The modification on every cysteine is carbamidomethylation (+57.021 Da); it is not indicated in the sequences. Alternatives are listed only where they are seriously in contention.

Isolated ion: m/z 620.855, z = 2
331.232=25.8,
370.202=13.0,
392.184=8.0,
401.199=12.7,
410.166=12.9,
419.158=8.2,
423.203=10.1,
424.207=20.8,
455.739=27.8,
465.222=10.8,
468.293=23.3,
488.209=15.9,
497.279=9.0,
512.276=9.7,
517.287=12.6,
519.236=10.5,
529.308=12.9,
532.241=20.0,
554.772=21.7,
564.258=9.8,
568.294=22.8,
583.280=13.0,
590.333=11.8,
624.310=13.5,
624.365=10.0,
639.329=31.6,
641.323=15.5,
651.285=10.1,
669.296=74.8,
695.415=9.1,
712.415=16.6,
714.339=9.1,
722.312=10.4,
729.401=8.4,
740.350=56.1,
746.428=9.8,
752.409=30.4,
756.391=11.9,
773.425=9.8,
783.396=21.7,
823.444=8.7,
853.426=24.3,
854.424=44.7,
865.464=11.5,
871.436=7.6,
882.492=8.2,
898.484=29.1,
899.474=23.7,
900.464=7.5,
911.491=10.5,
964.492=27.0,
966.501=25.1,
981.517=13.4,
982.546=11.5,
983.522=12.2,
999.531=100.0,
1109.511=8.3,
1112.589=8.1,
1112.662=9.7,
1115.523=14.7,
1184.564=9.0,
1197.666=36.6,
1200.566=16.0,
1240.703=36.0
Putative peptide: KITGEIMHALK
P(correct): 0.99
Theoretical neutral mass: 1239.7009 Da; Bonds covered: 6 of 10; Measured neutral mass: 1239.695 Da; Residues the ladder does not order: K1-I2, G4-E5, I6-M7, L10-K11
Ions assigned:
331.232=25.8 y3,
370.202=13.0 ?,
392.184=8.0 ?,
401.199=12.7 ?,
410.166=12.9 ?,
419.158=8.2 ?,
423.203=10.1 ?,
424.207=20.8 ?,
455.739=27.8 b8++,
465.222=10.8 ?,
468.293=23.3 y4,
488.209=15.9 ?,
497.279=9.0 ?,
512.276=9.7 b5-NH3,
517.287=12.6 ?,
519.236=10.5 ?,
529.308=12.9 b5,
532.241=20.0 ?,
554.772=21.7 ?,
564.258=9.8 ?,
568.294=22.8 ?,
583.280=13.0 ?,
590.333=11.8 ?,
624.310=13.5 ?,
624.365=10.0 b6-H2O,
639.329=31.6 ?,
641.323=15.5 ?,
651.285=10.1 ?,
669.296=74.8 ?,
695.415=9.1 ?,
712.415=16.6 y6,
714.339=9.1 ?,
722.312=10.4 ?,
729.401=8.4 ?,
740.350=56.1 ?,
746.428=9.8 ?,
752.409=30.4 ?,
756.391=11.9 b7-NH3,
773.425=9.8 b7,
783.396=21.7 ?,
823.444=8.7 y7-H2O,
853.426=24.3 ?,
854.424=44.7 ?,
865.464=11.5 ?,
871.436=7.6 ?,
882.492=8.2 ?,
898.484=29.1 y8,
899.474=23.7 ?,
900.464=7.5 ?,
911.491=10.5 ?,
964.492=27.0 b9-NH3,
966.501=25.1 ?,
981.517=13.4 b9,
982.546=11.5 ?,
983.522=12.2 ?,
999.531=100.0 y9,
1109.511=8.3 ?,
1112.589=8.1 ?,
1112.662=9.7 ?,
1115.523=14.7 ?,
1184.564=9.0 ?,
1197.666=36.6 ?,
1200.566=16.0 ?,
1240.703=36.0 parent

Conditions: Sample species: Mus musculus. Proteolysis was carried out with trypsin. Recorded on timsTOF Pro. Fragments with a clear isotope pattern were recalculated as singly charged ions.